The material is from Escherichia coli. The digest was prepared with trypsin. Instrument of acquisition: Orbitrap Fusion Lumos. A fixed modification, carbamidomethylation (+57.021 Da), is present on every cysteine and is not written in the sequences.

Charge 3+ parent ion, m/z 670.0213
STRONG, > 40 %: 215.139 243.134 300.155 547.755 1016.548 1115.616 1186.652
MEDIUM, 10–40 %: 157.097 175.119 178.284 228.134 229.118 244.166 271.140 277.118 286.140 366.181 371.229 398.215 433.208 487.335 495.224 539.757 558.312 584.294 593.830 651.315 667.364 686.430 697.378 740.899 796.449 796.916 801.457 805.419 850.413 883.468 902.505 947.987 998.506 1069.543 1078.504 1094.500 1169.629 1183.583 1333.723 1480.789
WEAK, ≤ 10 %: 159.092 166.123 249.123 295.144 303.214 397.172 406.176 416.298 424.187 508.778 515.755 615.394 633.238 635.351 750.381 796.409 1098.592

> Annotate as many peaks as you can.
  157.10 internal GV
  215.14 a2
  229.12 internal VE
  243.13 b2
  249.12 internal EF-CO
  271.14 internal AQA
  277.12 internal EF
  286.14 internal EGV
  295.14 internal FF
  300.16 b3
  303.21 y2
  366.18 internal FFA
  406.18 internal EFF-H2O
  416.30 y3
  424.19 internal EFF
  433.21 internal GVEF
  487.34 y4
  495.22 internal EFFA
  508.78 y9++
  558.31 y10++
  593.83 y11++
  615.39 y5
  667.36 y12++
  686.43 y6
  740.90 y13++
  796.41 y14-H2O++
  796.92 y14-H2O++ isotope
  801.46 y7
  805.42 y14++
  883.47 y16++
  902.51 y8
  947.99 y17++
  1016.55 y9
  1098.59 y10-NH3
  1115.62 y10
  1169.63 y11-NH3
  1186.65 y11
  1333.72 y12
  1480.79 y13

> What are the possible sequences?
IEGVEFFAVNTDAQALRK (high, 99%)

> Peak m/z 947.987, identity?
Ion y17++ is the peak at m/z 947.987: the last 17 residues (EGVEFFAVNTDAQALRK), charge 2+.

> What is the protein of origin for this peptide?
Cell division protein FtsZ (ftsZ, P0A9A8), residues 34 to 51.

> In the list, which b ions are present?
b2 and b3.

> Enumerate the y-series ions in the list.
y2, y3, y4, y5, y6, y7, y8, y9, y10, y11, y12, y13, y14, y16 and y17.